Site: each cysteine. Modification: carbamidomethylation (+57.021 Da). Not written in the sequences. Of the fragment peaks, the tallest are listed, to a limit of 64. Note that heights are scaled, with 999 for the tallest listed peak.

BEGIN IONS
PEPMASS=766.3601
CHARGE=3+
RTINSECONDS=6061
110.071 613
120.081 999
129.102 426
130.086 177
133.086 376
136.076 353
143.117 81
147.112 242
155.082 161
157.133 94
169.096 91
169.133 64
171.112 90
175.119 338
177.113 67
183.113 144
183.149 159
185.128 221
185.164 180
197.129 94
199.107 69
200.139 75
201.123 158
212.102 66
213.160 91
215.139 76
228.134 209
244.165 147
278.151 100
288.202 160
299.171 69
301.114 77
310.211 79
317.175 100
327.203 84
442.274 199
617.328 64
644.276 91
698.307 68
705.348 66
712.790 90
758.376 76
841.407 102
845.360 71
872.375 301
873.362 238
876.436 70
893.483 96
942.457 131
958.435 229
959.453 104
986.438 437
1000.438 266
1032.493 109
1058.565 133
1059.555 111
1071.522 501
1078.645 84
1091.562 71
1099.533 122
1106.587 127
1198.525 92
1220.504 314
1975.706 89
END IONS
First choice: LAMQEFMILPTGASSFSDAMK plus a sodium ion in place of a proton (+21.982 Da), site not determined
Posterior probability: 40%
Other contenders: something unlisted (60%)
Observed mass: 2296.058 Da
Labelled peaks:
  120.08 Imm-F
  129.10 y1-H2O
  130.09 y1-NH3
  147.11 y1
  157.13 a2
  185.13 b2
  278.15 y2
  698.31 y6
  845.36 a7
  872.38 y8
  873.36 b7
  986.44 b8
  1000.44 y10
  1071.52 a9
  1099.53 b9
  1198.53 y12

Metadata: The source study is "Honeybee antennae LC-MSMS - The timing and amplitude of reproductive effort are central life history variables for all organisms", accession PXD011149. Origin (species): Apis mellifera. Peptides were generated by digestion with trypsin. The data come from Q Exactive.